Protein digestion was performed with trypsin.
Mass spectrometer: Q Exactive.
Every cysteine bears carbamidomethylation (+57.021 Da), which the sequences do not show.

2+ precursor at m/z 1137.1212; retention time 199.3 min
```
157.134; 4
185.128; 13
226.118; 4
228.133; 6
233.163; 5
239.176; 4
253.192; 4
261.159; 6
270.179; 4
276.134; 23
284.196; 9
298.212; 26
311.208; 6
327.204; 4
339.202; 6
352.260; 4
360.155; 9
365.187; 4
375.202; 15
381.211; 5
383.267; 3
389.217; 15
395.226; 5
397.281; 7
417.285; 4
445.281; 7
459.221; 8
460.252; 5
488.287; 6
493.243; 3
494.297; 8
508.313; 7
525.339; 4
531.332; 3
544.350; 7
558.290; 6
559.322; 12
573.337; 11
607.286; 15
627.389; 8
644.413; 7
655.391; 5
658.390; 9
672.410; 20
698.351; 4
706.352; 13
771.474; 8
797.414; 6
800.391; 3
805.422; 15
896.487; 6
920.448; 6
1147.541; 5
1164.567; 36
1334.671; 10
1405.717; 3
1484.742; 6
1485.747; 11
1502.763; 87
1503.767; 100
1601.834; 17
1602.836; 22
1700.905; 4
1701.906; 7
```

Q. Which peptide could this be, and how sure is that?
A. ALLFQVVPAGLPFDVVNQSMK - secure

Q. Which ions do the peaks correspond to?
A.
* 1503.77 = y(14) isotope
* 1502.76 = y(14)
* 1164.57 = y(10)
* 298.21 = b(3)
* 276.13 = int. FQ
* 1602.84 = y(15) isotope
* 672.41 = b(6)
* 1601.83 = y(15)
* 375.20 = int. FQV
* 389.22 = int. LFQ
* 607.29 = y(5)
* 805.42 = y(7)
* 706.35 = y(6)
* 185.13 = b(2)
* 573.34 = b(5)
* 1485.75 = y(14)-17
* 1334.67 = y(12)
* 360.16 = int. PFD
* 459.22 = int. PFDV
* 771.47 = b(7)
* 445.28 = b(4)
* 1701.91 = y(16) isotope
* 644.41 = a(6)
* 339.20 = int. PAGL
* 228.13 = int. QV
* 558.29 = int. PFDVV
* 920.45 = y(8)
* 1484.74 = y(14)-18
* 488.29 = int. LFQV
* 261.16 = int. LF
* 1147.54 = y(10)-17
* 233.16 = int. LF-28
* 417.29 = a(4)
* 226.12 = int. PAG
* 365.19 = y(3)
* 157.13 = a(2)
* 327.20 = int. QVV
* 1700.91 = y(16)
* 493.24 = y(4)
* 1405.72 = y(13)

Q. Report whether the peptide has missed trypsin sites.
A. No.

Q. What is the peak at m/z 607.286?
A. Ion y(5) is the peak at m/z 607.286: the last 5 residues (NQSMK), charge 1+.

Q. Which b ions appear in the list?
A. b2, b3, b4, b5, b6 and b7.

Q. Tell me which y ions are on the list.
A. y3, y4, y5, y6, y7, y8, y10, y12, y13, y14, y15 and y16.